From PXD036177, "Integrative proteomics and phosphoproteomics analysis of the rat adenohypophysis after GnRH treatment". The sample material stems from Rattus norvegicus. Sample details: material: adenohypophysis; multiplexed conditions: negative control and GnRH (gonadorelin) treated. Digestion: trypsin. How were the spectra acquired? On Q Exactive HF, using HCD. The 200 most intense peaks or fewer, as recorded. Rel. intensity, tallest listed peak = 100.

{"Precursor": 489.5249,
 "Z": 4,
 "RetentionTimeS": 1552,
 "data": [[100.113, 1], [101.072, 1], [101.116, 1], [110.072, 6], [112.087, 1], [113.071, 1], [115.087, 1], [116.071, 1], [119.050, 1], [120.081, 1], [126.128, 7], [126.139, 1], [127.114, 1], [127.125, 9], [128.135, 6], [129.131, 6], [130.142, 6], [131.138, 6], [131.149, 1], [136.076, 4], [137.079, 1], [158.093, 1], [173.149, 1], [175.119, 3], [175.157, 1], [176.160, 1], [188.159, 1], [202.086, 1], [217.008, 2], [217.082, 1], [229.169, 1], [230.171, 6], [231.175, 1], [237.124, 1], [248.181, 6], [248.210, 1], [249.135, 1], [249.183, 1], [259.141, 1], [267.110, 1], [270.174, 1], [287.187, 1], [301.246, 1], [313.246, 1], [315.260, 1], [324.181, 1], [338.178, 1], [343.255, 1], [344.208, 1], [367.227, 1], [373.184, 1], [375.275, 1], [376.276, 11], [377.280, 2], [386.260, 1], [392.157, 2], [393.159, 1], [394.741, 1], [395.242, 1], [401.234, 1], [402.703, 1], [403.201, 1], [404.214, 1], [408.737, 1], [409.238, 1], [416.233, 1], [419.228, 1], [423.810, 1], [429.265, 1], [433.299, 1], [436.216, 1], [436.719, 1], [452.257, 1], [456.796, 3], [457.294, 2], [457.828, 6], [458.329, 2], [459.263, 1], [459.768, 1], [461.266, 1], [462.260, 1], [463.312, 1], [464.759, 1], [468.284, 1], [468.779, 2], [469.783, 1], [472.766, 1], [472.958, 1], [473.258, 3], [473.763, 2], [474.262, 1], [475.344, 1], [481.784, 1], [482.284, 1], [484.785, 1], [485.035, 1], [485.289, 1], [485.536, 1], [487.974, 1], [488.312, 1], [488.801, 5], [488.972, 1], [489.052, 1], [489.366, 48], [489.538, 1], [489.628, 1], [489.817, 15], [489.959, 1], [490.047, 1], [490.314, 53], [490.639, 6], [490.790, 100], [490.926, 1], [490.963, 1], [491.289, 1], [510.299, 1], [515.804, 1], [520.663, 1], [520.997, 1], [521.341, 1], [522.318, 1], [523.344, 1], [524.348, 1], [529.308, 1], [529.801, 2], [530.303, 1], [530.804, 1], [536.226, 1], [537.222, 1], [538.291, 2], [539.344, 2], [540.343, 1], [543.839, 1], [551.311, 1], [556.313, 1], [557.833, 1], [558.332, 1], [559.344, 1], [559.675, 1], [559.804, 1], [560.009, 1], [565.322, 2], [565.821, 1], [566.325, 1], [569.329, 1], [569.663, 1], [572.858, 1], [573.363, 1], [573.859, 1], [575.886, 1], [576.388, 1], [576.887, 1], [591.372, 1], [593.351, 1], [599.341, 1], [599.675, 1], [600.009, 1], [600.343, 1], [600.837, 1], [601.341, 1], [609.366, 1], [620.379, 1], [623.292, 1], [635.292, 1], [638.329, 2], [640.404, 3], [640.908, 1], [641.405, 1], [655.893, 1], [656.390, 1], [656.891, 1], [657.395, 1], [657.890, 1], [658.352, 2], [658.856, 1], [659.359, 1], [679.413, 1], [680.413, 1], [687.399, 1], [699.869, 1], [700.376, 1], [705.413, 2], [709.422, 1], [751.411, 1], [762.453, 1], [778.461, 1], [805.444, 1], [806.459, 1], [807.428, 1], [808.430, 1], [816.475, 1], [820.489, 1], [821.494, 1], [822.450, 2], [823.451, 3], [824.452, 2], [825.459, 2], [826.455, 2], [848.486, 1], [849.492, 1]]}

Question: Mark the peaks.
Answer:
- imm(Q), 101.072
- imm(H), 110.072
- reporter, 126.128
- reporter, 127.125
- reporter, 128.135
- reporter, 129.131
- reporter, 130.142
- reporter, 131.138
- reporter, 131.149
- imm(Y), 136.076
- imm(Y) 13C, 137.079
- whole tag, 230.171
- whole tag 13C, 231.175
- y(2)++, 270.174
- y(1), 376.276
- y(1) 13C, 377.280
- b(5)++, 408.737
- b(5)++ 13C, 409.238
- b(2), 429.265
- b(6)++, 473.258
- b(6)++ 13C, 473.763
- b(6)++ 13C2, 474.262
- y(2)-NH3, 522.318
- b(7)++, 529.801
- b(7)++ 13C, 530.303
- b(7)++ 13C2, 530.804
- y(2), 539.344
- y(2) 13C, 540.343
- b(8)-H2O++, 556.313
- b(8)++, 565.322
- b(8)++ 13C, 565.821
- b(8)++ 13C2, 566.325
- b(9)++, 600.837
- b(9)++ 13C, 601.341
- b(10)++, 658.352
- b(10)++ 13C, 658.856
- b(10)++ 13C2, 659.359
- b(4), 679.413
- b(4) 13C, 680.413
- b(11)-H2O++, 699.869
- b(11)-H2O++ 13C, 700.376
- y(5)-H2O, 808.430
- b(5), 816.475
- y(5), 826.455

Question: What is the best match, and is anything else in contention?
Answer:
  (tmt)-AQHLHQ(deam)LAADTYK(tmt)	good, 95%

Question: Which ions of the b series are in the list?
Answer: b2, b4, b5, b6, b7, b8, b9 and b10.

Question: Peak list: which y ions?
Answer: y1, y2 and y5.

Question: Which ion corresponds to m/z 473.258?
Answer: That peak, m/z 473.258, is b(6)++: the first 6 residues (AQHLHQ), charge 2+.